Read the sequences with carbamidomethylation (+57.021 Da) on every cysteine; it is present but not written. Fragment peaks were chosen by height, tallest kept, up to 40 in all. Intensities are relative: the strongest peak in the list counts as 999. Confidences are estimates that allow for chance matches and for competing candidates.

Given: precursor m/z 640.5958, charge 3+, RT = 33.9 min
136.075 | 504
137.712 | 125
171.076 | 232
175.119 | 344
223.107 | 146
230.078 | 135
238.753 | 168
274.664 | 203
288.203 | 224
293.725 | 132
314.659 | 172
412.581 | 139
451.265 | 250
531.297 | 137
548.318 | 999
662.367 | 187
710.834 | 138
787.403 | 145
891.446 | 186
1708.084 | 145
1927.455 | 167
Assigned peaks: 136.08 is imm. Y, 175.12 is y1, 230.08 is internal-ND, 274.66 is y4++, 288.20 is y2, 451.27 is y3, 531.30 is y4-NH3, 548.32 is y4, 662.37 is y5
Candidates:
1. GSNDEEM[Oxidation]SYDNNPYIR: fairly high, 90%
Precursor error: +0.9 ppm
Bond coverage: 5 of 15
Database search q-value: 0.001
Precursor neutral mass: 1918.766 Da
Peptide ends: one end was not made by the enzyme

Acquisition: Derived from Rattus rattus. Exploratory bottom-up proteomics of rat limb bones to see how post-mortem conditions affect bone protein decay over short forensic timescales. Whole carcasses and excised fleshed limbs were exposed on a plastic surface, and defleshed bones were buried in soil. Samples were retrieved at intervals over 28 weeks, with 0-week controls. Protein cleavage by trypsin. Spectra from Q Exactive HF.